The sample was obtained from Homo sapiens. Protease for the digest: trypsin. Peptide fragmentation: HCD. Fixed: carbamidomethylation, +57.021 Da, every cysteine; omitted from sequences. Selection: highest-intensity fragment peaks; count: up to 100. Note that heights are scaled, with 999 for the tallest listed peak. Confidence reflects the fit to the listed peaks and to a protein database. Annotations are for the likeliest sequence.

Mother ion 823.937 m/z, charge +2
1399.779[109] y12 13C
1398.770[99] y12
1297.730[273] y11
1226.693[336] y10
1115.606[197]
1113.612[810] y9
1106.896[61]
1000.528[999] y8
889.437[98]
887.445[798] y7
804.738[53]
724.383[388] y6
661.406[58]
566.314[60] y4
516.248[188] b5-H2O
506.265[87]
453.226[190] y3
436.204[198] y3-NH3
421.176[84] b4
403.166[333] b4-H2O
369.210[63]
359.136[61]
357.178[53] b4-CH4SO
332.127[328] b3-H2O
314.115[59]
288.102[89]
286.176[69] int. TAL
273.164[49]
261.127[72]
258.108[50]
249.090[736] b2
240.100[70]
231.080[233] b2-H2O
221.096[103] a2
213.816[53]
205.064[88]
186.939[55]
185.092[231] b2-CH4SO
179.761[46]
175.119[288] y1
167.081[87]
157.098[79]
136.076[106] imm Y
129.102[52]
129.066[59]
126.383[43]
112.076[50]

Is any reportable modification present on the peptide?
Yes; oxidation on M1.

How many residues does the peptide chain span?
Residue count: 14.

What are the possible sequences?
M(ox)TTALILYSAIFMR (99%)

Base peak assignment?
The signal at m/z 1000.528 corresponds to y8, namely the last 8 residues (LYSAIFMR), charge 1+.

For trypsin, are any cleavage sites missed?
None were missed.

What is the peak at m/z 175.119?
What appears at m/z 175.119 is y1, namely the last residue (R), charge 1+.